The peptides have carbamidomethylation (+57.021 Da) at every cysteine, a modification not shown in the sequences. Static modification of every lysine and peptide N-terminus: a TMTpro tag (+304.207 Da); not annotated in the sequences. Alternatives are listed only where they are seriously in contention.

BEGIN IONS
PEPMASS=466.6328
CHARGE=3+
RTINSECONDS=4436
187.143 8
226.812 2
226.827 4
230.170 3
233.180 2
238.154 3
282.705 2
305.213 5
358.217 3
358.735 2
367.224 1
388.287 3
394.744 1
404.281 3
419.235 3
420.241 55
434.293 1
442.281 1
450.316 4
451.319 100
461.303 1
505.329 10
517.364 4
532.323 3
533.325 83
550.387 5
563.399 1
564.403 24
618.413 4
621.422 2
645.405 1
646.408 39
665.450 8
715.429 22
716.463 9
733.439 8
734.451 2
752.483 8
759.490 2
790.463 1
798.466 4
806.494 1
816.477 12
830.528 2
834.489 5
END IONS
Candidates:
1. DILSTIK (95%)
Modifications: only the fixed ones
Formula: C51[13C]14H114N10[15N]4O18
Precursor mass error: -1.5 ppm
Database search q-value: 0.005
From protein: DNA-directed RNA polymerase subunit beta (rpoB, Q6MJ09)
Location: 447-453
Measured neutral mass: 1396.877 Da
Residues the ladder does not order: none
Fragment matches: 451.319 (y_1) | 533.325 (b_2) | 420.241 (b_1) | 646.408 (b_3) | 564.403 (y_2) | 715.429 (b_4-H2O) | 816.477 (b_5-H2O) | 505.329 (a_2) | 733.439 (b_4) | 665.450 (y_3) | 752.483 (y_4) | 305.213 (whole tag) | 834.489 (b_5) | 618.413 (a_3) | 282.705 (y_2 2+) | 806.494 (a_5) | 434.293 (y_1-NH3)

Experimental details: The sample is from Bdellovibrio bacteriovorus HD100. The sample: strain: HD100 and K-12 MG1655; material: cell pellet; genotype: wild type; medium: Ca/HEPES buffer. Proteins were digested with trypsin. The peptides were measured on Orbitrap Fusion Lumos.